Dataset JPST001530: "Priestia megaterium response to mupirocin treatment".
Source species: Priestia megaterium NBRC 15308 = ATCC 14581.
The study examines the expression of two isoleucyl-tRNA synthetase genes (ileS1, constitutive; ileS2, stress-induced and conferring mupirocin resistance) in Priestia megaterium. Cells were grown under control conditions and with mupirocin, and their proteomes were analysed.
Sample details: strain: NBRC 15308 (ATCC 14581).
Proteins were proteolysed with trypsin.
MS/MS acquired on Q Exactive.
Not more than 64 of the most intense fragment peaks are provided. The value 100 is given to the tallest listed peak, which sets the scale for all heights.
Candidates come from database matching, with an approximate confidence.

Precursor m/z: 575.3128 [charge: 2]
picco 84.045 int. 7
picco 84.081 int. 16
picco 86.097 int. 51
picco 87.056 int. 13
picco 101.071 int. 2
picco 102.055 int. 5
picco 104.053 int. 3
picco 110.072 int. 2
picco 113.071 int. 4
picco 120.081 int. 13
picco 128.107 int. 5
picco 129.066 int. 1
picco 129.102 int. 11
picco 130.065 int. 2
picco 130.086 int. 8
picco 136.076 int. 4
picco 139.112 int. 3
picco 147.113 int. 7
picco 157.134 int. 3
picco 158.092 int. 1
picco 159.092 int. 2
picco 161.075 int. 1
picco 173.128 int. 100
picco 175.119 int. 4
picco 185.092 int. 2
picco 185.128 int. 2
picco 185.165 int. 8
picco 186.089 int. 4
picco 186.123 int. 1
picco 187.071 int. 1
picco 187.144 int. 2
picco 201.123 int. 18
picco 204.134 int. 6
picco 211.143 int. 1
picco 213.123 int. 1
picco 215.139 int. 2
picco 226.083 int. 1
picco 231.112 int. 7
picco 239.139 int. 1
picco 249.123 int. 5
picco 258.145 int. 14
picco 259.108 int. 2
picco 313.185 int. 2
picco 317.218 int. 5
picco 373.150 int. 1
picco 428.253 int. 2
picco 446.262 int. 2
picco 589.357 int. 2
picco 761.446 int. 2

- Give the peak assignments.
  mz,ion
147.113,y1 +K
204.134,y2 +G
317.218,y3 +L
446.262,y4 +E
761.446,y7 +TTI
201.123,b2 +SL
258.145,b3 +G
129.102,y1-H2O
130.086,y1-NH3
186.123,y2-H2O
428.253,y4-H2O
173.128,a2
187.144,internal-TI-CO
215.139,internal-TI
84.045,E-H2O immonium
84.081,K-NH3 immonium
86.097,L/I immonium
102.055,E immonium
104.053,M immonium

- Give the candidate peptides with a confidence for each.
    SLGMTTIELGK [firm]

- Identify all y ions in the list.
  y1, y2, y3, y4 and y7.

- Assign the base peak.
  Peak at m/z 173.128, assigned a2: the first 2 residues (SL), charge 1+, minus CO.